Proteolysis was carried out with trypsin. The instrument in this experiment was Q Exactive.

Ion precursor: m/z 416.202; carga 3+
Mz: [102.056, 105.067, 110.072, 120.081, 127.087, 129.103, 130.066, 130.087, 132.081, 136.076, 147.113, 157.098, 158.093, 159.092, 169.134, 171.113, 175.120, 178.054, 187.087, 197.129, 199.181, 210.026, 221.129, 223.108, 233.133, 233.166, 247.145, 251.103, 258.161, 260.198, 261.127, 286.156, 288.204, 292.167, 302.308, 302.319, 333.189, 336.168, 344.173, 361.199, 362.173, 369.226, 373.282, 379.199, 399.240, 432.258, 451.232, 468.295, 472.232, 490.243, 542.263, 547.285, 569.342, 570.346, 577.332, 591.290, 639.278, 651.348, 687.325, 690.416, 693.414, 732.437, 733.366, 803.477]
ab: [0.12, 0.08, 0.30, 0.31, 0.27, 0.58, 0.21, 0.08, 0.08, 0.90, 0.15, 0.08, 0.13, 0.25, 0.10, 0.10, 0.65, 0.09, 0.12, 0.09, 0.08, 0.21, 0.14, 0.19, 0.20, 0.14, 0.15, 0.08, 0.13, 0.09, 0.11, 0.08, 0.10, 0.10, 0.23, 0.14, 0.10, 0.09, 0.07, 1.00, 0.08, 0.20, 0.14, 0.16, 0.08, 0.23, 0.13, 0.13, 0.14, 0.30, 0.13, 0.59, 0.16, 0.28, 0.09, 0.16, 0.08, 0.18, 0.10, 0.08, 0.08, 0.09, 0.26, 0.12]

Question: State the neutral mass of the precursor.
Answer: By the relation M = (m/z − 1.00728) × 3, M is 1245.584 Da.

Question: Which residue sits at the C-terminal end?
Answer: Arginine (R).

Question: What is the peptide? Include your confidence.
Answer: KYSYNTEWR
Estimated probability: 0.99

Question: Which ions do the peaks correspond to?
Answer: 175.120 (y1 +R), 361.199 (y2 +W), 490.243 (y3 +E), 591.290 (y4 +T), 292.167 (b2 +KY), 379.199 (b3 +S), 542.263 (b4 +Y), 158.093 (y1-NH3), 344.173 (y2-NH3), 472.232 (y3-H2O), 687.325 (y5-H2O), 362.173 (b3-NH3), 639.278 (b5-NH3), 102.056 (immonium E), 136.076 (immonium Y), 159.092 (immonium W)

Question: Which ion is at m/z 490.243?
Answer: Peak m/z 490.243 -> y3: the last 3 residues (EWR), charge 1+.

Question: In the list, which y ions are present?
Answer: y1, y2, y3 and y4.

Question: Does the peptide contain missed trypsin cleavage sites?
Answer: Cleavage was missed after K1, for a total of 1.